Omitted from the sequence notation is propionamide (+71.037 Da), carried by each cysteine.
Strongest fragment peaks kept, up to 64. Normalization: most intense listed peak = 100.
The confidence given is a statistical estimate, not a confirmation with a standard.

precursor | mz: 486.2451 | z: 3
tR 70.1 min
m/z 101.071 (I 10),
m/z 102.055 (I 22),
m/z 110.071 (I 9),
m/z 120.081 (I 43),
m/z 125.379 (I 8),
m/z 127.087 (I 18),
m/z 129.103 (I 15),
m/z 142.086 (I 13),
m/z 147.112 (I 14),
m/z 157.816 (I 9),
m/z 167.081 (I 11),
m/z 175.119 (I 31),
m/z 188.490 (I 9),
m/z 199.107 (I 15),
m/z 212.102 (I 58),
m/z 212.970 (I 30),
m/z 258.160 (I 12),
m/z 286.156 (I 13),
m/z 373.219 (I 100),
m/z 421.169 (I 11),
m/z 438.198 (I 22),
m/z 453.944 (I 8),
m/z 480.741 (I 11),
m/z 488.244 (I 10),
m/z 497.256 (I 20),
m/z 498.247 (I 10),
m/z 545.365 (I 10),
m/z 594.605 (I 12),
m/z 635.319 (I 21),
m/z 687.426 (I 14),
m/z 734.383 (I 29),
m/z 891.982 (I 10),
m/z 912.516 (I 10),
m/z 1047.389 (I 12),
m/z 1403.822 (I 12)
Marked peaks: 175.119 -> y1 +R, 373.219 -> y3 +PT, 488.244 -> y4 +D, 635.319 -> y5 +F, 734.383 -> y6 +V, 480.741 -> y8 2+ +PE, 286.156 -> b2 +VW, 497.256 -> b4 +PN, 258.160 -> a2, 199.107 -> internal-PT, 212.102 -> internal-PN, 438.198 -> internal-PNPE, 102.055 -> E immonium, 120.081 -> F immonium
First choice: VWPNPEVFDPTR - 0.99
Chemical formula: C68H97N17O19 | Monoisotopic mass: 1455.7147 Da | Bonds covered: 7 of 11

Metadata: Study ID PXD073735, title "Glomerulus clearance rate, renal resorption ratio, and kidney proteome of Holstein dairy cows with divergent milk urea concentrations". This sample is of Bos taurus origin. Experimental condition: strain: German Holstein; material: kidney cortex and medulla; medium: total mixed ration, 15% crude protein. Protease for the digest: trypsin. Measurements were performed with Q Exactive HF as the instrument.